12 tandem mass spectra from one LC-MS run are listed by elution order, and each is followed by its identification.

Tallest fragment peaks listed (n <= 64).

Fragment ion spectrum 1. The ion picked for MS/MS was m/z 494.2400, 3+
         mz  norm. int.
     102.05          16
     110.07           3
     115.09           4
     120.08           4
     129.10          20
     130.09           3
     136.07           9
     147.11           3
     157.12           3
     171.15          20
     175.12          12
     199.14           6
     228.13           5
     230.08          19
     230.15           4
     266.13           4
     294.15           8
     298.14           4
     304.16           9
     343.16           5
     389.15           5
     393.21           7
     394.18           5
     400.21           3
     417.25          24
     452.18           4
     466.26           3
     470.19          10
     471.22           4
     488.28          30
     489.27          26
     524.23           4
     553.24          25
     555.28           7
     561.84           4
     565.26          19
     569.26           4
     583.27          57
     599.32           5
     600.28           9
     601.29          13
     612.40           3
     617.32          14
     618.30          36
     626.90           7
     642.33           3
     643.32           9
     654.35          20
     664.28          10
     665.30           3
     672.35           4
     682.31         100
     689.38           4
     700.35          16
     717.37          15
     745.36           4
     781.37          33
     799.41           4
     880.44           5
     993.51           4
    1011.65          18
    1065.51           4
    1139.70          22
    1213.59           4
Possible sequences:
1. EDDKLVVEC[Carbamidomethyl]VM[Oxidation]K	high
Fragment ions: 102.05 -> a1, 129.10 -> y1-H2O, 130.09 -> y1-NH3, 147.11 -> y1, 230.15 -> y2-CH4SO, 294.15 -> y2, 389.15 -> VEC[Carbamidomethyl] internal, 393.21 -> y3, 400.21 -> b7(2+), 470.19 -> b4-H2O, 553.24 -> y4, 583.27 -> b5-H2O, 601.29 -> b5, 664.28 -> y5-H2O, 700.35 -> b6, 781.37 -> y6, 799.41 -> b7, 880.44 -> y7, 993.51 -> y8

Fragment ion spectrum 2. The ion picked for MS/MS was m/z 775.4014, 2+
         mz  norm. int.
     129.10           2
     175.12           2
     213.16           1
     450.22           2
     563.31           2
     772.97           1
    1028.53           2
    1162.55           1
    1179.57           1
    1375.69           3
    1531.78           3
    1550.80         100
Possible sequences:
1. LKEAETRAEFAER	fairly high
Fragment ions: 1028.53 -> b9, 1162.55 -> y10-NH3, 1179.57 -> y10, 1375.69 -> b12

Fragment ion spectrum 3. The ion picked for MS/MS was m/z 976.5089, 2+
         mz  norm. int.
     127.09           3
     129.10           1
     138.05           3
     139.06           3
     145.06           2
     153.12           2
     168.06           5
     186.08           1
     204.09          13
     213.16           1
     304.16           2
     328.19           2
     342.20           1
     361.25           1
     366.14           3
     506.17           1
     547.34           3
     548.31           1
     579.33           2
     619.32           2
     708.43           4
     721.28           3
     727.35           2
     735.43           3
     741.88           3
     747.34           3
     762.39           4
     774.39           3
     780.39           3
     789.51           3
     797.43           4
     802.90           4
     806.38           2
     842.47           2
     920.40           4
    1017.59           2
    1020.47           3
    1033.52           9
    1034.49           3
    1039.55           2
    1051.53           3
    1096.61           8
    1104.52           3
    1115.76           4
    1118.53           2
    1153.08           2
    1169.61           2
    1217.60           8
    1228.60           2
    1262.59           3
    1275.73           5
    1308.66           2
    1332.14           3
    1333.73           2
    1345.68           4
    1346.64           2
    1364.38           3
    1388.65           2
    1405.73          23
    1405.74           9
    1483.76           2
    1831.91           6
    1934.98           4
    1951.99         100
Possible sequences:
1. VLEQHKLNKDQWEER	fairly high
Fragment ions: 213.16 -> b2, 304.16 -> y2, 342.20 -> b3, 735.43 -> b6, 741.88 -> y11(2+), 747.34 -> y5, 1104.52 -> y8, 1217.60 -> y9, 1333.73 -> b11, 1345.68 -> y10, 1951.99 -> precursor

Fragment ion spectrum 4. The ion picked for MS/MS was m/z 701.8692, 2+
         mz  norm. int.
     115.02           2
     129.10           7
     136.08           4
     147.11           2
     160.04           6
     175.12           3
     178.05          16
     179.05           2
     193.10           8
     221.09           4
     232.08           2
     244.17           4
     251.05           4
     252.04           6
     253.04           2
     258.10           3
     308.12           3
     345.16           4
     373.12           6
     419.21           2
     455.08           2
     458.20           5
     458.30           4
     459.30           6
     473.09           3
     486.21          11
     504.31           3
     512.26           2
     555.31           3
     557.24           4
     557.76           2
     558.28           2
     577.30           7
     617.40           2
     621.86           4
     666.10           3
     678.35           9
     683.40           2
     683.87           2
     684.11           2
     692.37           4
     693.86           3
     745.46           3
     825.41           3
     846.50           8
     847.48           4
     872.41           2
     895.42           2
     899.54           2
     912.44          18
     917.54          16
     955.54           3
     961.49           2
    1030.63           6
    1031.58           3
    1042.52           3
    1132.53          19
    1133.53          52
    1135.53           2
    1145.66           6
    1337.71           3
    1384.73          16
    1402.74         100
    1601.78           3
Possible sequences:
1. C[Carbamidomethyl]PDIATQLAGTKK	high
Fragment ions: 147.11 -> y1, 373.12 -> b3, 458.20 -> a4, 486.21 -> b4, 557.24 -> b5, 617.40 -> y6, 621.86 -> y12(2+), 745.46 -> y7, 846.50 -> y8, 899.54 -> y9-H2O, 917.54 -> y9, 1030.63 -> y10, 1145.66 -> y11, 1402.74 -> precursor

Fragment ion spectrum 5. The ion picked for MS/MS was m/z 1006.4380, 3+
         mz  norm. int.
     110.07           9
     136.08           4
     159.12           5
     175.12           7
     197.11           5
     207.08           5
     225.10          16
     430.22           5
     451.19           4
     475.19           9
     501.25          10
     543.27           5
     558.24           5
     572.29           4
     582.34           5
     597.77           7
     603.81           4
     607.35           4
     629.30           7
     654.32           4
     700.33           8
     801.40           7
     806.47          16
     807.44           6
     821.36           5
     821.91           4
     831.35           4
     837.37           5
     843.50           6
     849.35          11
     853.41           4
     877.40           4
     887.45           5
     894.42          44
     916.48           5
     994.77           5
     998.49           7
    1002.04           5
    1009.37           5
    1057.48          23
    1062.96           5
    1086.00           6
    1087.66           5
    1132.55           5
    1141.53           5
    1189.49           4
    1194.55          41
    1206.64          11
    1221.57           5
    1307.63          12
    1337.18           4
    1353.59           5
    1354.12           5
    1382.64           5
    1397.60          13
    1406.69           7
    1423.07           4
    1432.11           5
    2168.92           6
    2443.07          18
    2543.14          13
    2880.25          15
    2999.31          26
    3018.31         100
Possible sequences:
1. HSSYTC[Carbamidomethyl]IC[Carbamidomethyl]GSGENSAVLHYGHAGAPNDR	high
Fragment ions: 110.07 -> immonium H, 136.08 -> immonium Y, 175.12 -> y1, 207.08 -> b2-H2O, 225.10 -> b2, 475.19 -> b4, 501.25 -> y4, 558.24 -> b5-H2O, 572.29 -> y5, 597.77 -> y11(2+), 629.30 -> y6, 654.32 -> y12(2+), 700.33 -> y7, 821.36 -> a7, 831.35 -> b7-H2O, 849.35 -> b7, 877.40 -> y9-NH3, 894.42 -> y9, 1009.37 -> b8, 1057.48 -> y10, 1141.53 -> y22(2+), 1194.55 -> y11, 1307.63 -> y12, 1353.59 -> y25(2+), 1406.69 -> y13, 1432.11 -> y27-NH3(2+), 2168.92 -> y21, 2543.14 -> y24, 2880.25 -> y27

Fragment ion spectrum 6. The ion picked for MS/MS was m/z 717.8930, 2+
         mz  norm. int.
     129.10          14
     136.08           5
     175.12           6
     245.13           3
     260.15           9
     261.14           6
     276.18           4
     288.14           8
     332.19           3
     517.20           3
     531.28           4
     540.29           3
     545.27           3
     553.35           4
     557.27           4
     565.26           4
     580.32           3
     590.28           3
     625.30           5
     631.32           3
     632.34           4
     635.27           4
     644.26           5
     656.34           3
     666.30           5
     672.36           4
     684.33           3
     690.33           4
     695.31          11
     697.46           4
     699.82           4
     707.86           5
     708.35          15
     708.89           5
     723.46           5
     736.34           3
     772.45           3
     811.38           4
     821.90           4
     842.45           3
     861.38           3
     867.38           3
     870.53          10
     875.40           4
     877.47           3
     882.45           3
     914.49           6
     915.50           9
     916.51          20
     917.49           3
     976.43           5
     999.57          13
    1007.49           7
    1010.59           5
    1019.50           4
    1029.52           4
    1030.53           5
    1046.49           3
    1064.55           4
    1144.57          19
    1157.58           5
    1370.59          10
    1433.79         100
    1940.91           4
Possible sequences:
1. GSYKEFAVHLKR	fairly high
Fragment ions: 136.08 -> immonium Y, 175.12 -> y1, 553.35 -> y4, 565.26 -> b5, 708.89 -> precursor-H2O(2+), 723.46 -> y6, 870.53 -> y7, 999.57 -> y8

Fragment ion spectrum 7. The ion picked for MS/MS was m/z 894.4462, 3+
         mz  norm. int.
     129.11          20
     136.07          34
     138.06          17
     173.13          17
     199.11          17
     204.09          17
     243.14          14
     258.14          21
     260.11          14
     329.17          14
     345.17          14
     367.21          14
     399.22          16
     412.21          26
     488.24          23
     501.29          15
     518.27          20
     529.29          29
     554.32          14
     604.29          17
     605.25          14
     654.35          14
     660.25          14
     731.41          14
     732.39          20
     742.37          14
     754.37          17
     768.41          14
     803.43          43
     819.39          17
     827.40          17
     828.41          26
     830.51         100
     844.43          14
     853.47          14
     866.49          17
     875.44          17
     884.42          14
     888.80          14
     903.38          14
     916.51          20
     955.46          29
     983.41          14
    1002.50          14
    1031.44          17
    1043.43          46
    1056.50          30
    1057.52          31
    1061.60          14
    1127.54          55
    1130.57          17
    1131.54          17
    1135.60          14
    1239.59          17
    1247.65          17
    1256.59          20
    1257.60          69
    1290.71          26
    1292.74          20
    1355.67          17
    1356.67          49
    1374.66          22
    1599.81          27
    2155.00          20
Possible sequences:
1. VLGEKPELPDGGDDDDIIADISNRK	fairly high
Fragment ions: 399.22 -> b4, 732.39 -> y6, 803.43 -> y7, 866.49 -> b8, 916.51 -> y8, 1135.60 -> b11, 1356.67 -> y12-H2O, 1374.66 -> y12, 2155.00 -> y20

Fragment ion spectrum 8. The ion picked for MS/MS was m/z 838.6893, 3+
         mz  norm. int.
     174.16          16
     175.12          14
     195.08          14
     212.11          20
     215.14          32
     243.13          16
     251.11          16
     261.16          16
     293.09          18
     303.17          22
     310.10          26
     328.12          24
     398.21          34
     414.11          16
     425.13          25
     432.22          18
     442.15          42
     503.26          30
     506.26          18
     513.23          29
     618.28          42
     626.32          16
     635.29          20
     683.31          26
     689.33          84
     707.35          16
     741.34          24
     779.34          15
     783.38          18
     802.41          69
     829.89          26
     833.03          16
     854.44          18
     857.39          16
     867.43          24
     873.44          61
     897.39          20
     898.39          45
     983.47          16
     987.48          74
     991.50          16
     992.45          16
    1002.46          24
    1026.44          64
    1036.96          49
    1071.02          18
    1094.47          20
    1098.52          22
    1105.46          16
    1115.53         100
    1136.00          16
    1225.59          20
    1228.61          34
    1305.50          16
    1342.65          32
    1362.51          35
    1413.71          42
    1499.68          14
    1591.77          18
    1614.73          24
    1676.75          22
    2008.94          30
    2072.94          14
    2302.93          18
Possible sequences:
1. NPDDPDM[Oxidation]VDVFM[Oxidation]DHLDIDHNK	high
Fragment ions: 195.08 -> b2-NH3, 212.11 -> b2, 261.16 -> y2, 310.10 -> b3-NH3, 398.21 -> y3, 425.13 -> b4-NH3, 442.15 -> b4, 513.23 -> y4, 618.28 -> y10-H2O(2+), 626.32 -> y5, 741.34 -> y6, 833.03 -> precursor-NH3(3+), 854.44 -> y7, 857.39 -> y14(2+), 991.50 -> y8, 1036.96 -> y17(2+), 1094.47 -> y18(2+), 1499.68 -> y12, 1614.73 -> y13, 2072.94 -> y17, 2302.93 -> y19

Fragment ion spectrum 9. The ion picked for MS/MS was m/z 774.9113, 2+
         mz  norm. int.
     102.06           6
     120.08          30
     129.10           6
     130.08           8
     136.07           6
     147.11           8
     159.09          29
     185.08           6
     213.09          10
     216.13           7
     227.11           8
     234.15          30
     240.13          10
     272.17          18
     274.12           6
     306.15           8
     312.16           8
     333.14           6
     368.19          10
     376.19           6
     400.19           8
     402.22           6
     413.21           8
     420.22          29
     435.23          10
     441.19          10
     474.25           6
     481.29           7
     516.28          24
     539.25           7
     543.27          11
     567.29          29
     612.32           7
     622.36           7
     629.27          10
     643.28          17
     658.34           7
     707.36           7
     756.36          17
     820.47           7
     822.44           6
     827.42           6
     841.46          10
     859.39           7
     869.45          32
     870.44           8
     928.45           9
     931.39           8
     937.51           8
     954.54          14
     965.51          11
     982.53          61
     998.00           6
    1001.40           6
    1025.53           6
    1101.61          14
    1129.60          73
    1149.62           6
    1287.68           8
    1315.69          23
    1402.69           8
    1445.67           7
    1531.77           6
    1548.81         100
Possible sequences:
1. RQDNEILIFWSK	high
Fragment ions: 120.08 -> immonium F, 129.10 -> y1-H2O, 147.11 -> y1, 159.09 -> immonium W, 216.13 -> y2-H2O, 234.15 -> y2, 274.12 -> WS internal, 400.19 -> b3, 402.22 -> y3-H2O, 420.22 -> y3, 435.23 -> b7(2+), 567.29 -> y4, 643.28 -> b5, 658.34 -> b10(2+), 756.36 -> b6, 869.45 -> b7, 954.54 -> a8, 965.51 -> b8-NH3, 982.53 -> b8, 1101.61 -> a9, 1129.60 -> b9, 1149.62 -> y9, 1287.68 -> a10, 1315.69 -> b10, 1402.69 -> b11, 1548.81 -> precursor

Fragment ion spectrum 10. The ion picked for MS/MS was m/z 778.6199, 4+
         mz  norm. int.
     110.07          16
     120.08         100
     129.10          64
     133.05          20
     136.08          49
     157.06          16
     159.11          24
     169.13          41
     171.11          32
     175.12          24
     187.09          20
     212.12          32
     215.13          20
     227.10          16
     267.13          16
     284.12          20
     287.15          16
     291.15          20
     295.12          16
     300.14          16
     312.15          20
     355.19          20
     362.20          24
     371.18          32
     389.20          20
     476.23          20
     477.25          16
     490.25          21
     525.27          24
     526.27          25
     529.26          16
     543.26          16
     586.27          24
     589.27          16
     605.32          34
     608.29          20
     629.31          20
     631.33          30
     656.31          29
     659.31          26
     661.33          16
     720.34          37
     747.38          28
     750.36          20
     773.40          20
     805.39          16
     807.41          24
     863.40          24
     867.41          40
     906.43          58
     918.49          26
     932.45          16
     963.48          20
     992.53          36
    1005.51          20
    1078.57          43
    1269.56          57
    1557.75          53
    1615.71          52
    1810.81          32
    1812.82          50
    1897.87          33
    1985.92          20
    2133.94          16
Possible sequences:
1. VSYPLC[Carbamidomethyl]FIFSSPVGC[Carbamidomethyl]KPEQQMMYAGSK	fairly high
Fragment ions: 120.08 -> immonium F, 129.10 -> y1-H2O, 133.05 -> immonium C(cam), 136.08 -> immonium Y, 159.11 -> a2, 362.20 -> y4, 371.18 -> PLC[Carbamidomethyl] internal, 525.27 -> y5, 631.33 -> PLC[Carbamidomethyl]FI internal, 656.31 -> y6, 720.34 -> b6, 867.41 -> b7, 1269.56 -> y11, 1810.81 -> y16, 1897.87 -> y17

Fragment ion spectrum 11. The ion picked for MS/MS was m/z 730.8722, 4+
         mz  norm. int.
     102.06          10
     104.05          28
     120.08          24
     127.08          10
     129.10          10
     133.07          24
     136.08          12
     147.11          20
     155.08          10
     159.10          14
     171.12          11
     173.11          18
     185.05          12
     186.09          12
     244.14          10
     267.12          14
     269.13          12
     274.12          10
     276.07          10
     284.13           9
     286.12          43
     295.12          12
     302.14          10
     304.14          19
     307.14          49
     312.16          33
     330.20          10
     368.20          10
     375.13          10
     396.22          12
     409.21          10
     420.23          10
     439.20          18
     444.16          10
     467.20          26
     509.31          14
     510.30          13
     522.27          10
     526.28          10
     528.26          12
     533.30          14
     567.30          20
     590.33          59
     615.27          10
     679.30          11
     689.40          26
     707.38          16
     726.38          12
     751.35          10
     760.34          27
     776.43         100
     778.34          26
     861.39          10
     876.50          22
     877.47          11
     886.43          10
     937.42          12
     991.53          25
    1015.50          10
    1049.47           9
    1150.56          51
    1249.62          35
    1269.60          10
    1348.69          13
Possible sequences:
1. ATMYPDVPIGQLGQTVVC[Carbamidomethyl]DVSVGLIC[Carbamidomethyl]K	fairly high
Fragment ions: 104.05 -> immonium M, 129.10 -> y1-H2O, 136.08 -> immonium Y, 147.11 -> y1, 155.08 -> b2-H2O, 186.09 -> GQ internal, 274.12 -> IC[Carbamidomethyl] internal, 276.07 -> C[Carbamidomethyl]D internal, 286.12 -> b3-H2O, 304.14 -> b3, 307.14 -> y2, 312.16 -> PDV internal, 375.13 -> VC[Carbamidomethyl]D internal, 409.21 -> PDVP internal, 420.23 -> y3, 439.20 -> a4, 467.20 -> b4, 509.31 -> PIGQL internal, 590.33 -> y5, 689.40 -> y6, 760.34 -> b7-H2O, 776.43 -> y7, 778.34 -> b7, 1150.56 -> y10, 1249.62 -> y11, 1348.69 -> y12

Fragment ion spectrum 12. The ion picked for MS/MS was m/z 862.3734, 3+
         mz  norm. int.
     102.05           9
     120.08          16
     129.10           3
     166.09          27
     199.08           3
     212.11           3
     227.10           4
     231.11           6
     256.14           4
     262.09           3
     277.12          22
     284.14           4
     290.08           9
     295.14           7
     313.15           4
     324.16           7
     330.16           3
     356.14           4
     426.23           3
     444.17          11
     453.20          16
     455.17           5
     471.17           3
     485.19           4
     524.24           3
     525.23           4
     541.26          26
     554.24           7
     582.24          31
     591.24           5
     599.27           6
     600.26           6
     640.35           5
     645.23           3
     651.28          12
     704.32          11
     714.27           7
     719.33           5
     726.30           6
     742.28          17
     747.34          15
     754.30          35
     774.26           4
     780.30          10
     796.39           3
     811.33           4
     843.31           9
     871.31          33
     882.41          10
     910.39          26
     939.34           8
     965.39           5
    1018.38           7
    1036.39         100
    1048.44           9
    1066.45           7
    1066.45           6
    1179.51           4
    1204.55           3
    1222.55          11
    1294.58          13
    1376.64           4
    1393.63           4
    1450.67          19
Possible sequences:
1. GVPWC[Carbamidomethyl]FYPNTIDVPPEEEC[Carbamidomethyl]EF	fairly high
Fragment ions: 120.08 -> immonium F, 129.10 -> a2, 166.09 -> y1, 256.14 -> PW-CO internal, 262.09 -> EC[Carbamidomethyl]-CO internal, 277.12 -> y2-H2O, 284.14 -> PW internal, 290.08 -> EC[Carbamidomethyl] internal, 295.14 -> PNT-H2O internal, 313.15 -> PNT internal, 330.16 -> TID internal, 356.14 -> PEE internal, 444.17 -> PWC[Carbamidomethyl] internal, 453.20 -> PPEE internal, 455.17 -> y3, 541.26 -> PNTID internal, 582.24 -> b5-H2O, 591.24 -> PWC[Carbamidomethyl]F internal, 600.26 -> b5, 742.28 -> PPEEEC[Carbamidomethyl] internal, 747.34 -> b6, 754.30 -> PWC[Carbamidomethyl]FY internal, 774.26 -> PEEEC[Carbamidomethyl]E internal, 910.39 -> b7, 939.34 -> y7, 1018.38 -> y8-H2O, 1036.39 -> y8, 1222.55 -> b10, 1450.67 -> b12

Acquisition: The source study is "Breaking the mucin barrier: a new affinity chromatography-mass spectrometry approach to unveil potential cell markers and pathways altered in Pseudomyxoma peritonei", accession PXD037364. Species listed for the study: Homo sapiens and Trypanosoma cruzi cruzi. Cleaved with trypsin. Run on TripleTOF 6600.